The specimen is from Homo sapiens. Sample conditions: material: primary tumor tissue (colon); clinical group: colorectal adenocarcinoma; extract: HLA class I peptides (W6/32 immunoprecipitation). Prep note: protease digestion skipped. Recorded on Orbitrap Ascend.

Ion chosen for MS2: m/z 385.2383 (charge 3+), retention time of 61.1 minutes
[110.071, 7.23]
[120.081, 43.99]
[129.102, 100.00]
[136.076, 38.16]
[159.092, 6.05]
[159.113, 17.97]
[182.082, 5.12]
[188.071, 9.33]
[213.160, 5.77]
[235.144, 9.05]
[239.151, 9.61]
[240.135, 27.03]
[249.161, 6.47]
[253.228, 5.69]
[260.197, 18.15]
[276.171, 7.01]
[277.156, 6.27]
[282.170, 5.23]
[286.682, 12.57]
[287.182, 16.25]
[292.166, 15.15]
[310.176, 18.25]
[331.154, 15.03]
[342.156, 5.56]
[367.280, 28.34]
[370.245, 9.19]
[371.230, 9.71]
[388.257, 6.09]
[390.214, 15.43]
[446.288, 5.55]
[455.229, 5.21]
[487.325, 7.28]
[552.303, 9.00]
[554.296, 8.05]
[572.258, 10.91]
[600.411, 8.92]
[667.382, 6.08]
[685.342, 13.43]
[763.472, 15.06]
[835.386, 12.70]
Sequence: VYKYIVQKL (confidence 99%)
Molecular formula: C57H92N12O13 | Precursor error: +2.1 ppm | Share of listed intensity explained: 25% | Protein's organism: Homo sapiens | Neutral mass: 1152.693 Da | Order not fixed by the main ion series: V1-Y2, K8-L9
Fragment assignments:
| m/z | ion |
|---|---|
| 260.197 | y2 |
| 388.257 | y3 |
| 487.325 | y4 |
| 600.411 | y5 |
| 763.472 | y6 |
| 446.288 | y7++ |
| 554.296 | b4 |
| 667.382 | b5 |
| 370.245 | y3-H2O |
| 371.230 | y3-NH3 |
| 235.144 | a2 |
| 455.229 | internal YKY |
| 136.076 | imm. Y |